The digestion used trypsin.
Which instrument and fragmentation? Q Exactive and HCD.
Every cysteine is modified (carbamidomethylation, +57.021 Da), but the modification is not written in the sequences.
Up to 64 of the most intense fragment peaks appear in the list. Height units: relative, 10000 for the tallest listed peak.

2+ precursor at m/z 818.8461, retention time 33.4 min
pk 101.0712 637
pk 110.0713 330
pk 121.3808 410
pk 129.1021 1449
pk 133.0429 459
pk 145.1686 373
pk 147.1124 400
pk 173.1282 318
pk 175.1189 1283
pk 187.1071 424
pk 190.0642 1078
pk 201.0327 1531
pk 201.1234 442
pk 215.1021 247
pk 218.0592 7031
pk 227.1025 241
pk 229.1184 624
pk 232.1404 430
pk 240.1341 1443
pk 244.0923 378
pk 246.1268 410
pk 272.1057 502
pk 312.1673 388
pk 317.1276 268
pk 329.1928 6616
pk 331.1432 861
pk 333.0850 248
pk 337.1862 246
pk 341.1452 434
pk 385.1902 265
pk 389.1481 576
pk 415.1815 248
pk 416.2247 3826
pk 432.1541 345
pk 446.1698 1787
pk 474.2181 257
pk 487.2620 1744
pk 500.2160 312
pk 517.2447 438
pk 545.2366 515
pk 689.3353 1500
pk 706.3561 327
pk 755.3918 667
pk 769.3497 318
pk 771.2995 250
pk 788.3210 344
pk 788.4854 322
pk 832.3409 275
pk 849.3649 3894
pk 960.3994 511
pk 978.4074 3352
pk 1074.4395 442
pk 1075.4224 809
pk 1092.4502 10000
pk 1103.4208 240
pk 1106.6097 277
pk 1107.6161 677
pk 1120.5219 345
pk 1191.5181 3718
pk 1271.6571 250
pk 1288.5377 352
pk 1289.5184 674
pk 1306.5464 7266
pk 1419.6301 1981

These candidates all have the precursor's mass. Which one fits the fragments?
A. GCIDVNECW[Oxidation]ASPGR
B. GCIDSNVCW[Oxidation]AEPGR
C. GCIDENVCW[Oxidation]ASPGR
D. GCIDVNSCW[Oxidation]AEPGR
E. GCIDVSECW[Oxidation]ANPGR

A, i.e. GCIDVNECW[Oxidation]ASPGR.

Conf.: good, 90%
Marked peaks: 175.12 y1, 232.14 y2, 329.19 y3, 416.22 y4, 487.26 y5, 689.34 y6, 849.36 y7, 978.41 y8, 1092.45 y9, 1191.52 y10, 1306.55 y11, 1419.63 y12, 218.06 b2, 331.14 b3, 446.17 b4, 545.24 b5, 788.32 b7, 312.17 y3-NH3, 832.34 y7-NH3, 960.40 y8-H2O, 1074.44 y9-H2O, 1075.42 y9-NH3, 1288.54 y11-H2O, 1289.52 y11-NH3, 771.30 b7-NH3, 190.06 a2, 517.24 a5, 187.11 int DV-CO, 201.12 int ID-CO, 215.10 int DV, 229.12 int ID, 244.09 int NE, 389.15 int CID, 133.04 imm C(cam)